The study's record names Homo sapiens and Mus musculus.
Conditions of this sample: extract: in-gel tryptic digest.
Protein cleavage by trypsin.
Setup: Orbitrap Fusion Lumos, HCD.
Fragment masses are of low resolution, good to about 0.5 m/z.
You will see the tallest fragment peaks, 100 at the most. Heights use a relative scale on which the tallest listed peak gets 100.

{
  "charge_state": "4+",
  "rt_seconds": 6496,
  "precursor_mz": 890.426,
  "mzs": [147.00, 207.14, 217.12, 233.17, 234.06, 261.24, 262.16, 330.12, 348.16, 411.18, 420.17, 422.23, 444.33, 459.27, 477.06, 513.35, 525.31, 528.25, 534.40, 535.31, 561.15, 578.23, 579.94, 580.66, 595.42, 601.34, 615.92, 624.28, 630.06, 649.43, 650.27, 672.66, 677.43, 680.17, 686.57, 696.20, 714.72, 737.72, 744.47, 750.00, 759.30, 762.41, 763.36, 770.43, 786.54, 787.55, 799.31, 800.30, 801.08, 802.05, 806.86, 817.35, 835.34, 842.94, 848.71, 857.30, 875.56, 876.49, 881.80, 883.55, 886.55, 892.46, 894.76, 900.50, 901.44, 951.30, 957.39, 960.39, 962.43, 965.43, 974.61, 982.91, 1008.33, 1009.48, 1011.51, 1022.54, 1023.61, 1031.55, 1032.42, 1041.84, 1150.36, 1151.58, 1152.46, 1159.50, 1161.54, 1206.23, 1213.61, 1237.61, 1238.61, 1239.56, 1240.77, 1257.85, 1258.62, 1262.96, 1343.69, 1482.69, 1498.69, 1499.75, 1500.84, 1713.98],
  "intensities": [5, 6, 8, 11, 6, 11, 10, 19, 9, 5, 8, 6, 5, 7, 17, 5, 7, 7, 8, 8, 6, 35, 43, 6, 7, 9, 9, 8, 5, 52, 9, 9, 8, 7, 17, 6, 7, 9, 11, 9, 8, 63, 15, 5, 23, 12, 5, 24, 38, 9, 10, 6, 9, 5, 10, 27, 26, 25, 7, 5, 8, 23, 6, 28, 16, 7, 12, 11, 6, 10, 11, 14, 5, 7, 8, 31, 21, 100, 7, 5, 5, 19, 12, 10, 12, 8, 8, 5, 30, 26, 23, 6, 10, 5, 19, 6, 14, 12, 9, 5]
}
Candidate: PSHLVDAHTAEVNC[+125.0477]LSFNPYSEFILATGSADK (very strong)
Mods: N-ethylmaleimide on C14
Matched intensity: 40%
Bond coverage: 15 of 31
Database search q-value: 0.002
Neutral mass: 3557.675 Da
Order not shown by the fragments: P1-V5, D6-E11, V12-N13, L15-S16, P19-Y20, S21-E22, L25-A26, S29-D31
Fragment ions: 147.00 is y(1), 420.17 is y(4), 459.27 is y(5)-H2O, 477.06 is y(5), 534.40 is b(5), 561.15 is y(6)-NH3, 578.23 is y(6), 579.94 is b(11)++, 649.43 is y(7) or b(6), 686.57 is b(13)++, 744.47 is y(8)-H2O, 750.00 is y(14)++, 762.41 is y(8), 763.36 is y(8) iso1, 800.30 is b(14)++, 806.86 is y(15)++, 857.30 is b(8) or b(15)++, 875.56 is y(9), 900.50 is b(16)++, 1011.51 is b(10)-H2O, 1022.54 is y(10), 1023.61 is y(10) iso1, 1151.58 is y(11) or y(20)++, 1238.61 is y(12), 1498.69 is y(14), 1499.75 is y(14) iso1